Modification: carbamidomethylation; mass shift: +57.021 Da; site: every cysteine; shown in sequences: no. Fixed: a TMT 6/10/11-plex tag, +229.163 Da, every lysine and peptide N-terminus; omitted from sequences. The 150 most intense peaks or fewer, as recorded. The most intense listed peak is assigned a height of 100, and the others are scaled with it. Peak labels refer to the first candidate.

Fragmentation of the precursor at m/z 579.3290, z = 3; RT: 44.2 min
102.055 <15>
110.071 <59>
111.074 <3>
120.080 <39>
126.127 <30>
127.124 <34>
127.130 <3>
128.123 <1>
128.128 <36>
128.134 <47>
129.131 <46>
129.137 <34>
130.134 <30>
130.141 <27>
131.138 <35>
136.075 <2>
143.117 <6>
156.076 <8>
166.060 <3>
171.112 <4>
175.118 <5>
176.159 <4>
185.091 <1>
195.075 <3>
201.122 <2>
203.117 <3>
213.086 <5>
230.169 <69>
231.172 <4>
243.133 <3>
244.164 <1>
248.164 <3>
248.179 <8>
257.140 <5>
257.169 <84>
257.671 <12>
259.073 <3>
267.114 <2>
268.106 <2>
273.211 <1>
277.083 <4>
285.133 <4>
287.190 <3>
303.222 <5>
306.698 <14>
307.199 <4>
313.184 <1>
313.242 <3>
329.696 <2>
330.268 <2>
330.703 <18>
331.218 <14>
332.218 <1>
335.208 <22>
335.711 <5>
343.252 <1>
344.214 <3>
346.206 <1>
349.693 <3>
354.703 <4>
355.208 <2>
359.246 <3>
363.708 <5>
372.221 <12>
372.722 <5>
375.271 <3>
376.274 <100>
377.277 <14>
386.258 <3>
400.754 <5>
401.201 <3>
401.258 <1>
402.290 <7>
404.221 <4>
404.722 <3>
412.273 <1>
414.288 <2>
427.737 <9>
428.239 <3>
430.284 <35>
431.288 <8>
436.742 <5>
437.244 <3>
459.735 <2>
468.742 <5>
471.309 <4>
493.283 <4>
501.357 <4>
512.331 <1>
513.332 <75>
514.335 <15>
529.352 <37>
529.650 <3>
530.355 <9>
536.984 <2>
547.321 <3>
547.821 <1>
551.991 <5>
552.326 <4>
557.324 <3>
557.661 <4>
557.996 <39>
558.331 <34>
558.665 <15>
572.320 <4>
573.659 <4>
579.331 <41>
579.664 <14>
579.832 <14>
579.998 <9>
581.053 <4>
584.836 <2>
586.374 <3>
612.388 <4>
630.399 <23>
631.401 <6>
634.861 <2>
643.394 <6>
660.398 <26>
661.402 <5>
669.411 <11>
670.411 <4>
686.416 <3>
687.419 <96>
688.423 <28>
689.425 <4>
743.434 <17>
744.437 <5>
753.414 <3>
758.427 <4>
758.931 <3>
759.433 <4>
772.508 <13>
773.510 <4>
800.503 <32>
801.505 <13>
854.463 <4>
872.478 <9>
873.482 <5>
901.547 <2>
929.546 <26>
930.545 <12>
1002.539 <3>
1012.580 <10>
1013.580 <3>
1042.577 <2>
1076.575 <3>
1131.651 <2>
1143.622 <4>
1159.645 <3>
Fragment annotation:
102.055 imm. E
110.071 imm. H
111.074 imm. H iso1
120.080 imm. F
126.127 reporter ion
127.124 reporter ion
127.130 reporter ion
128.123 reporter ion
128.128 reporter ion
128.134 reporter ion
129.131 reporter ion
129.137 reporter ion
130.134 reporter ion
130.141 reporter ion
131.138 reporter ion
143.117 internal-GI-CO
171.112 internal-GI
201.122 internal-VT
230.169 tag ion
231.172 tag ion iso1
243.133 internal-IE
257.140 internal-FH-CO
257.169 y2²⁺
257.671 y2²⁺ iso1
259.073 internal-EM(ox)-H2O
277.083 internal-EM(ox)
285.133 internal-FH
303.222 a1
330.703 y3²⁺
331.218 b1
332.218 b1 iso1
359.246 y1-NH3
372.221 y4-CH4SO²⁺
372.722 y4-CH4SO²⁺ iso1
376.274 y1
377.277 y1 iso1
401.201 internal-TGIE
402.290 a2
404.221 y4²⁺
404.722 y4²⁺ iso1
412.273 b2-H2O
430.284 b2
431.288 b2 iso1
436.742 y5-CH4SO²⁺
437.244 y5-CH4SO²⁺ iso1
459.735 y5-H2O²⁺
468.742 y5²⁺
501.357 a3
513.332 y2
514.335 y2 iso1
529.352 b3
530.355 b3 iso1
557.996 prec-CH4SO³⁺
558.331 prec-CH4SO³⁺ iso1
558.665 prec-CH4SO³⁺ iso2
573.659 prec-NH3³⁺
579.331 prec³⁺
579.664 prec³⁺ iso1
579.998 prec³⁺ iso2
612.388 b4-H2O
630.399 b4
631.401 b4 iso1
660.398 y3
661.402 y3 iso1
669.411 b5-H2O
670.411 b5-H2O iso1
687.419 b5
688.423 b5 iso1
689.425 b5 iso2
743.434 y4-CH4SO
744.437 y4-CH4SO iso1
772.508 a6
773.510 a6 iso1
800.503 b6
801.505 b6 iso1
872.478 y5-CH4SO
873.482 y5-CH4SO iso1
901.547 a7
929.546 b7
930.545 b7 iso1
1012.580 b8-CH4SO
1013.580 b8-CH4SO iso1
1042.577 y7-CH4SO
1076.575 b8
1143.622 y8-CH4SO
1159.645 b9-CH4SO
Candidates:
#1 TVVTGIEM(ox)FHK (high)
Mods: oxidation on M8
Elemental formula: C73[13C]8H132N16[15N]2O21S
Precursor error: -5.3 ppm
Matched intensity: 86%
Bond coverage: 10 of 10
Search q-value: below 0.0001
Protein match: Elongation factor Tu, mitochondrial (Tufm, Q8BFR5)
Position in protein: 301-311
Measured neutral mass: 1734.965 Da
Order not fixed by the main ion series: none

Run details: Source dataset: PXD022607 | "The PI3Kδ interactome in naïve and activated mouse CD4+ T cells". Source organism: Mus musculus. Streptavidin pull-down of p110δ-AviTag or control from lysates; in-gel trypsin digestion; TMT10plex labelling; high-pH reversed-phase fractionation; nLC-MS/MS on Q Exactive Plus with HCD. Recorded for this sample: material: CD4+ T cell blasts; extract: streptavidin affinity purification; mixed: p110δ-AviTag vs control pull-down, unstimulated vs TCR-stimulated. Proteins were cut into peptides with trypsin. The peptide ions were fragmented by HCD; the mass spectrometer was Q Exactive Plus.